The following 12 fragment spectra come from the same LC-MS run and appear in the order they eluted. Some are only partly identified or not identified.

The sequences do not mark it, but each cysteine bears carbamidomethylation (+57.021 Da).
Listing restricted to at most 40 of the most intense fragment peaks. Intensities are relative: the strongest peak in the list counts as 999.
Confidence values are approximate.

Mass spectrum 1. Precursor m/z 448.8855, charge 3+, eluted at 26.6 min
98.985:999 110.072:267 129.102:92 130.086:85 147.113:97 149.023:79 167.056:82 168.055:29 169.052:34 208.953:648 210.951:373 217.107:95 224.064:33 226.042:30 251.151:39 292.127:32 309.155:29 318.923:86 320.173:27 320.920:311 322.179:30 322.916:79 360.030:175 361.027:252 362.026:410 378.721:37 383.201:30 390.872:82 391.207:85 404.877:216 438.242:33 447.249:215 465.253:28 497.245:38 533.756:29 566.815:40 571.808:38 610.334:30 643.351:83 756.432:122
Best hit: NGS[+79.9663]IHLGRPADK (good, 90%)
Mods: phosphorylation on S3
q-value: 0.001
Peak annotations: 110.072 [H immonium]; 129.102 [y1-18]; 130.086 [y1-17]; 147.113 [y1]; 322.179 [y6^2+]; 378.721 [y7^2+]; 438.242 [y8-18^2+]; 447.249 [y8^2+]; 566.815 [y11-98^2+]; 643.351 [y6]; 756.432 [y7]

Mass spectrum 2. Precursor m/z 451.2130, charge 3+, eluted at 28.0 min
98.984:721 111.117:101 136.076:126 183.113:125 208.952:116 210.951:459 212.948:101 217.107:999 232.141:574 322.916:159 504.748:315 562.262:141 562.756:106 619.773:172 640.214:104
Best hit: LDDGYRGVEDGR (good, 90%)
Mods: none
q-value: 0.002
Peak annotations: 136.076 [Y immonium]; 232.141 [y2]; 504.748 [y9^2+]; 562.262 [y10^2+]; 619.773 [y11^2+]

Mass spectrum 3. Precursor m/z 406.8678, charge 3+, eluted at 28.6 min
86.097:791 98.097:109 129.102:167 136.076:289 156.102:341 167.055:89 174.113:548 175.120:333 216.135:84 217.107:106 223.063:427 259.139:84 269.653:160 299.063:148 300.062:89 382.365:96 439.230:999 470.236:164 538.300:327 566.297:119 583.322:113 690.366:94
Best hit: SKAS[+79.9663]NLVYTR (good, 90%); S[+79.9663]KASNLVYTR (speculative, 10%)
The fragments leave the site open.
Mods: phosphorylation on S4
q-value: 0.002
Peak annotations (top candidate): 86.097 [L/I immonium]; 136.076 [Y immonium]; 175.120 [y1]; 216.135 [b2]; 259.139 [y2-17]; 269.653 [y4^2+]; 439.230 [y3]; 470.236 [b5-98]; 538.300 [y4]; 583.322 [b6-98]

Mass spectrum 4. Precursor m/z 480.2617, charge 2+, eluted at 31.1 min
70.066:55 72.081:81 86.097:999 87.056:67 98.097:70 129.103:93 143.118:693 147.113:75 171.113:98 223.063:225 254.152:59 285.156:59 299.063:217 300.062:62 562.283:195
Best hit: GLNLTDAQK (firm, 98%)
Mods: none
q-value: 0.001
Peak annotations: 86.097 [L/I immonium]; 87.056 [N immonium]; 129.103 [y1-18]; 143.118 [a2]; 147.113 [y1]; 171.113 [b2]; 285.156 [b3]; 562.283 [y5]

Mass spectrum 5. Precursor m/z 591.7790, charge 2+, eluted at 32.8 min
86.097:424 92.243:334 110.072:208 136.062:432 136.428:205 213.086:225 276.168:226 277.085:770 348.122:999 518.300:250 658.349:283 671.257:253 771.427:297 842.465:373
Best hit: M[+15.9949]EALGM[+15.9949]IETR (good, 90%)
Mods: oxidation on M1 and oxidation on M6
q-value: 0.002
Peak annotations: 86.097 [L/I immonium]; 213.086 [b2-64]; 276.168 [y2]; 277.085 [b2]; 348.122 [b3]; 518.300 [y4]; 658.349 [y6-64]

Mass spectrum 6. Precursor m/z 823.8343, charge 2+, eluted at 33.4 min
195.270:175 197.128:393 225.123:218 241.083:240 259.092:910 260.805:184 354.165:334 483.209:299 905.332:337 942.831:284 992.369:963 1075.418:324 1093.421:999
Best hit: [-17.0265]-QIEEATSDY[+79.9663]DREK (firm, 99%)
Mods: cyclisation to pyroglutamate on the N-terminus and phosphorylation on Y9
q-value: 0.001
Peak annotations: 197.128 [a2]; 225.123 [b2]; 241.083 [internal-EE-18]; 259.092 [internal-EE]; 354.165 [b3]; 483.209 [b4]; 905.332 [y6]; 992.369 [y7]; 1075.418 [y8-18]; 1093.421 [y8]

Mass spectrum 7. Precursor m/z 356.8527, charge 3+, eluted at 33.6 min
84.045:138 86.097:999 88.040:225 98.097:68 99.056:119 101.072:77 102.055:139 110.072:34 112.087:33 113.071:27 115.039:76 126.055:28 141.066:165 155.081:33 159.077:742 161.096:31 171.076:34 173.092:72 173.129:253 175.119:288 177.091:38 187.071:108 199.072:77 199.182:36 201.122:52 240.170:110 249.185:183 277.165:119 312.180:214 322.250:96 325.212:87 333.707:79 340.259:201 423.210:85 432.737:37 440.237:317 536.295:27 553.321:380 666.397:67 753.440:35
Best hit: DAESLLQHR (firm, 99%)
Mods: none
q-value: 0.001
Peak annotations: 84.045 [E-18 immonium]; 86.097 [L/I immonium]; 88.040 [a1]; 101.072 [Q immonium]; 102.055 [E immonium]; 110.072 [H immonium]; 112.087 [R-17 immonium]; 159.077 [a2]; 173.129 [internal-SL-28]; 175.119 [y1]; 187.071 [b2]; 201.122 [internal-SL]; 277.165 [y4^2+]; 312.180 [y2]; 333.707 [y5^2+]; 423.210 [y3-17]; 432.737 [y7-18^2+]; 440.237 [y3]; 536.295 [y4-17]; 553.321 [y4]; 753.440 [y6]

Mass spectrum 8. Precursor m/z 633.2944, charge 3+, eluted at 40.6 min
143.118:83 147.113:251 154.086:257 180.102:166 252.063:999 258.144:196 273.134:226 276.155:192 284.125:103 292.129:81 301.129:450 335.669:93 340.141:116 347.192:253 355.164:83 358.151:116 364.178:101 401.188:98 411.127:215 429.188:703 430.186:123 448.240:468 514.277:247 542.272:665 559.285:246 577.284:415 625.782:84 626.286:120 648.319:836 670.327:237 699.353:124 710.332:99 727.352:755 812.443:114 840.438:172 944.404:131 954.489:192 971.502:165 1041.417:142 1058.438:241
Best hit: S[+79.9663]IYIIGSDELS[+79.9663]VDKAK (speculative, 30%); TASQETSPSCFEPKAEK selected as M+1 (speculative, 5%); anything else (fair, 65%)
Different peptides fit this precursor.
Peak annotations (top candidate): 147.113 [y1]; 355.164 [y6-18^2+]; 364.178 [y6^2+]; 670.327 [b5]; 699.353 [a6]; 710.332 [y6-17]; 727.352 [b6]; 840.438 [y7]; 1058.438 [b9]

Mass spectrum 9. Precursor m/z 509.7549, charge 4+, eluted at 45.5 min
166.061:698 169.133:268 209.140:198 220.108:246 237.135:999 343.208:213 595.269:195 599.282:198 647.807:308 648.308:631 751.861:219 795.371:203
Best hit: VHPVTHAPHGAHGEHEAPR (good, 90%)
Mods: none
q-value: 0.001
Peak annotations: 209.140 [a2]; 237.135 [b2]; 343.208 [y3]; 599.282 [y11^2+]; 647.807 [y12^2+]; 751.861 [y14^2+]; 795.371 [y7]

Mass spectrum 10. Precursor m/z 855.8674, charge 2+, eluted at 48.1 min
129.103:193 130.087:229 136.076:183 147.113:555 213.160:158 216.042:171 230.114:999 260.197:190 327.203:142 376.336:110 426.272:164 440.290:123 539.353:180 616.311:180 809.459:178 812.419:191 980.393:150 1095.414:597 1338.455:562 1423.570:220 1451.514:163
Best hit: SDYEDRVDDY[+79.9663]IIK (good, 90%)
Mods: phosphorylation on Y10
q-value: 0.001
Peak annotations: 129.103 [y1-18]; 130.087 [y1-17]; 136.076 [Y immonium]; 147.113 [y1]; 216.042 [Y(ph) immonium]; 260.197 [y2]; 616.311 [y4]; 980.393 [b8]; 1095.414 [b9]; 1338.455 [b10]; 1451.514 [b11]

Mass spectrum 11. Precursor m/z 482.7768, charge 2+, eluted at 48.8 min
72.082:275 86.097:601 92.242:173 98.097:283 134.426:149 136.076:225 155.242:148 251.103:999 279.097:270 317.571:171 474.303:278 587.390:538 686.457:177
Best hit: DYVLVLSR (good, 90%)
Mods: none
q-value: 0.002
Peak annotations: 72.082 [V immonium]; 86.097 [L/I immonium]; 136.076 [Y immonium]; 251.103 [a2]; 279.097 [b2]; 474.303 [y4]; 587.390 [y5]; 686.457 [y6]

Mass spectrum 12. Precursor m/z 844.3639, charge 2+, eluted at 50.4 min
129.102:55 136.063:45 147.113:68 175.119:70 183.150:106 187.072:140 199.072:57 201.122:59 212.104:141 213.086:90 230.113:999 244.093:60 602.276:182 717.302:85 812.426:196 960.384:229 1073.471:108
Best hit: GELGEELNEDIAY[+79.9663]R (good, 90%)
Mods: phosphorylation on Y13
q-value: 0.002
Peak annotations: 175.119 [y1]; 187.072 [b2]; 602.276 [y4]; 717.302 [y5]; 960.384 [y7]; 1073.471 [y8]

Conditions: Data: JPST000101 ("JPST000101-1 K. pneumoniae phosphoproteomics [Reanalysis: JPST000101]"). This one is from Klebsiella pneumoniae. Sample conditions: extract: phosphopeptide enrichment. Proteins were digested with trypsin. Instrument of acquisition: TripleTOF 5600.